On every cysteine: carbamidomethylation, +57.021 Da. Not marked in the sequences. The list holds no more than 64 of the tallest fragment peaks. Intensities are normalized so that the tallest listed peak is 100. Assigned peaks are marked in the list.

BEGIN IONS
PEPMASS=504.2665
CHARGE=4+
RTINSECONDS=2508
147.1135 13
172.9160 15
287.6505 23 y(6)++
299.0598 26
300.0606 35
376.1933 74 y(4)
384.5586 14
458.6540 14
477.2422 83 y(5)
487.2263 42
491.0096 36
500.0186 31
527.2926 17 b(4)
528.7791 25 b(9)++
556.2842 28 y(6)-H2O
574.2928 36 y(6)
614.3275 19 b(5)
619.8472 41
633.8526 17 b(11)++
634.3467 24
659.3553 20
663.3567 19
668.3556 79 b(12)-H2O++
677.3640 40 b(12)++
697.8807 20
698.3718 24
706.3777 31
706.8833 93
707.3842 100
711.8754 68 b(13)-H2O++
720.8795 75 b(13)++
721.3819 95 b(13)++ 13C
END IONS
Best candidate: QRLESAQSRPISSPTGSGR (fairly high, 90%)
Molecular formula: C81H140N30O30
Monoisotopic mass: 2013.0352 Da
Precursor error: +0.9 ppm
Share of listed intensity explained: 53%
Backbone bonds with an ion: 8 of 18
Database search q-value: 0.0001
Protein: Small ribosomal subunit protein uS5 C-terminal domain-containing protein (C3747_40g133, A0A2V2V3D5)
Location: 374-392

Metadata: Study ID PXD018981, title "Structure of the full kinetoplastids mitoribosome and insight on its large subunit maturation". The study's record names Leishmania tarentolae and Trypanosoma cruzi cruzi. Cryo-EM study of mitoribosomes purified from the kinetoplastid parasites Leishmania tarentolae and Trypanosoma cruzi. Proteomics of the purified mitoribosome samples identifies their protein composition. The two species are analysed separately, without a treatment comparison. Enzyme used for proteolysis: trypsin. Instrument for these spectra: Q Exactive.